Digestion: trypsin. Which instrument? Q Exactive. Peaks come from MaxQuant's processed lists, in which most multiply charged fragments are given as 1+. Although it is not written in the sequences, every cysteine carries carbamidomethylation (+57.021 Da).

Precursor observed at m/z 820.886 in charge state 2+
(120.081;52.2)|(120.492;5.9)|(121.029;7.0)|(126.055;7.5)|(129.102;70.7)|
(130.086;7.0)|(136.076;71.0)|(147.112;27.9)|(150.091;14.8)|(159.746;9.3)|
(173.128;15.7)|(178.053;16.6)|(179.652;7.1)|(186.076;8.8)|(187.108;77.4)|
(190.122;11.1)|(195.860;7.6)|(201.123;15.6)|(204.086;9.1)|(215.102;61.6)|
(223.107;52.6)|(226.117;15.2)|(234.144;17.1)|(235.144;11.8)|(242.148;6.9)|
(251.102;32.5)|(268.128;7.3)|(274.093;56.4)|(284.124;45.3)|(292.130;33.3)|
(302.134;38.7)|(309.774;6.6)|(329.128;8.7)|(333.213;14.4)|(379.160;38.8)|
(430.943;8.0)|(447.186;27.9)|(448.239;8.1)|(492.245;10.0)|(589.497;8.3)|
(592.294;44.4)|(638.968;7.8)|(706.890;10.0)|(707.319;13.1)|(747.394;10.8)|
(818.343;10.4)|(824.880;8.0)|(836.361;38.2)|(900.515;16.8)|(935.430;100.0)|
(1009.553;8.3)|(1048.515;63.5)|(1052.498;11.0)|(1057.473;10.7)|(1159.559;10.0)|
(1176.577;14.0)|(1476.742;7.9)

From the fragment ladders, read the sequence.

Given a precursor m/z of 820.886 and a charge of 2+, the neutral mass equals 1639.757 Da.

Series: y; read from: C-terminus; start: water plus a proton (19.018):
y1 147.112: +128.094 = K
y2 234.144: +87.032 = S
y3 333.213: +99.069 = V
y4 448.239: +115.026 = D
y6 592.294: +144.055 = possibly G + S
y7 707.319: +115.025 = D
y8 836.361: +129.042 = E
y9 935.430: +99.069 = V
y10 1048.515: +113.085 = L/I
y11 1176.577: +128.062 = Q
Interval from the last y ion to the full peptide (MH+): 464.19 = an unread stretch

b ions read from the N-terminal end; the starting point is a proton (1.007):
b2 215.102: +214.095 = possibly D + V
b3 302.134: +87.032 = S

Between the cleavages of b 302.134 and y 1176.577, by the precursor mass: 163.06 = Y

So far the sequence reads {214.095}SYQLVED{144.055}DVSK, with masses in place of the unread parts. L stands for leucine or isoleucine, which have the same mass.

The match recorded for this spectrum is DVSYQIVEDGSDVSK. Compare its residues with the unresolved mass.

214.095 Da is DV, whose residues add up to 214.095.
144.055 Da is GS, whose residues add up to 144.053.
The whole peptide comes to 1639.758 Da, against 1639.757 measured.

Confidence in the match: firm, 99%
Annotation:
y_1-H2O 129.102
y_1-NH3 130.086
immonium Y 136.076
y_1 147.112
a_2 187.108
b_2 215.102
int(SY-CO) 223.107
y_2 234.144
int(QI) 242.148
int(SY) 251.102
b_3-H2O 284.124
int(YQ) 292.130
b_3 302.134
y_3 333.213
int(SYQ) 379.160
b_4-H2O 447.186
y_4 448.239
int(SYQI) 492.245
y_6 592.294
y_7 707.319
y_8 836.361
y_9 935.430
y_10 1048.515
y_11 1176.577